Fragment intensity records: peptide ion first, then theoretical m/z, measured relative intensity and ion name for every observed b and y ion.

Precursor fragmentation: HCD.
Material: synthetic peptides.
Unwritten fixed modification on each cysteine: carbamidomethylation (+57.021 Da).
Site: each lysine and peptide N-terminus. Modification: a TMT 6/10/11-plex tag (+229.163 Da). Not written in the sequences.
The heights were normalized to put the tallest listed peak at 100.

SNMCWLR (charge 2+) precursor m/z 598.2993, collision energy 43
(175.119 100) [y1]|(288.203 10) [y2]|
(317.202 17) [b1]|(431.245 55) [b2]|
(474.282 9) [y3]|(562.286 59) [b3]|
(634.313 7) [y4]|(722.316 63) [b4]|
(765.353 8) [y5]|(879.396 8) [y6]|
(908.396 7) [b5]|(1021.480 6) [b6]

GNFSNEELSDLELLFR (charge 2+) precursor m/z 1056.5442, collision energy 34
(175.119 41) [y1]|(287.192 16) [b1]|
(322.187 13) [y2]|(401.235 30) [b2]|
(435.271 11) [y3]|(548.303 8) [b3]|
(635.335 19) [b4]|(677.398 7) [y5]|
(749.378 16) [b5]|(790.482 100) [y6]|
(878.421 28) [b6]|(905.509 8) [y7]|
(992.541 14) [y8]|(1007.463 40) [b7]|
(1105.625 20) [y9]|(1120.547 21) [b8]|
(1207.579 7) [b9]|(1234.668 15) [y10]|
(1322.606 57) [b10]|(1363.710 7) [y11]|
(1435.690 7) [b11]|(1477.753 6) [y12]|
(1564.733 25) [b12]|(1677.817 5) [b13]|
(1790.901 2) [b14]|(1825.897 2) [y15]|
(1937.969 3) [b15]

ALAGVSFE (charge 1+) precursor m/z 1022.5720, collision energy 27
(295.129 1) [y2]|(301.207 18) [b1]|
(382.161 2) [y3]|(414.291 36) [b2]|
(485.328 45) [b3]|(542.350 42) [b4]|
(609.288 2) [y6]|(641.418 100) [b5]|
(722.372 6) [y7]|(728.450 55) [b6]|
(875.519 31) [b7]

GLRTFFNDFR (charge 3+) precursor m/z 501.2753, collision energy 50
(175.119 73) [y1]|(278.692 8) [b3++]|
(287.192 32) [b1]|(322.187 100) [y2]|
(329.216 5) [b4++]|(400.276 20) [b2]|
(437.214 2) [y3]|(551.257 5) [y4]|
(698.326 5) [y5]